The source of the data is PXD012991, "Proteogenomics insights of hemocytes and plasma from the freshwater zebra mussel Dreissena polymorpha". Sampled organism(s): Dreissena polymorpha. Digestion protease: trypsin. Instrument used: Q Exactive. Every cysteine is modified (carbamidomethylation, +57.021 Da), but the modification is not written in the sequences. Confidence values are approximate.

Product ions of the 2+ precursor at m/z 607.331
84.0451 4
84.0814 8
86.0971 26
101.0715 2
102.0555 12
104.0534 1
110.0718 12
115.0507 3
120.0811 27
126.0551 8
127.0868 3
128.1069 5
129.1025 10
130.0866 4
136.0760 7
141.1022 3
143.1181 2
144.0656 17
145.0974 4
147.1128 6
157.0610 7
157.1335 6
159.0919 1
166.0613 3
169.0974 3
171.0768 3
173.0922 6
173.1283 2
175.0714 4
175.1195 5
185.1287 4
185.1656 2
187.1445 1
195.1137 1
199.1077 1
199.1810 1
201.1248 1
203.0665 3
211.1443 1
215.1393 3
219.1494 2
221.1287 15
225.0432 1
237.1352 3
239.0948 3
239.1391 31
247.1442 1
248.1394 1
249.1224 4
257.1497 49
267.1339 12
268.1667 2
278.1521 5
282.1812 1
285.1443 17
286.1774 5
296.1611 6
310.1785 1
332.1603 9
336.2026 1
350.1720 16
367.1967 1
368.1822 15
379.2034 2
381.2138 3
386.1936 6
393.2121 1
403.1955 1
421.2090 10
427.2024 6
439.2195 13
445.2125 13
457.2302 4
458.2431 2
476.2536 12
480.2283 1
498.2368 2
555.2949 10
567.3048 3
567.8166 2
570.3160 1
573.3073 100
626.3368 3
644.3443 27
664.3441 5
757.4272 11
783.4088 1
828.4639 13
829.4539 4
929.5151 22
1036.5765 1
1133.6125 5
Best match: (ac)-EITALAPPTMK
Estimated probability: 85%
Alternatives: none in contention
Formula: C54H92N12O17S | Matched intensity: 66% | Backbone bonds with an ion: 9 of 10 | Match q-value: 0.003 | Order not fixed by the main ion series: E1-I2
Peak identities:
  84.0451 immonium E-H2O
  84.0814 immonium K-NH3
  86.0971 immonium L/I
  102.0555 immonium E
  104.0534 immonium M
  129.1025 y1-H2O
  130.0866 y1-NH3
  141.1022 AP-CO internal
  144.0656 a1
  145.0974 TA-CO internal
  147.1128 y1
  157.1335 AL-CO internal
  169.0974 AP internal
  173.0922 TA internal
  185.1287 AL internal
  187.1445 IT-CO internal
  195.1137 PP internal
  199.1077 PT internal
  215.1393 IT internal
  257.1497 a2
  267.1339 b2-H2O
  268.1667 ITA-H2O internal
  278.1521 y2
  282.1812 LAP internal
  285.1443 b2
  286.1774 ITA internal
  296.1611 PPT internal
  367.1967 APPT internal
  368.1822 b3-H2O
  379.2034 y3
  386.1936 b3
  427.2024 PPTM internal
  439.2195 b4-H2O
  457.2302 b4
  458.2431 y4-H2O
  476.2536 y4
  555.2949 y5-H2O
  570.3160 b5
  573.3073 y5
  626.3368 y6-H2O
  644.3443 y6
  757.4272 y7
  828.4639 y8
  929.5151 y9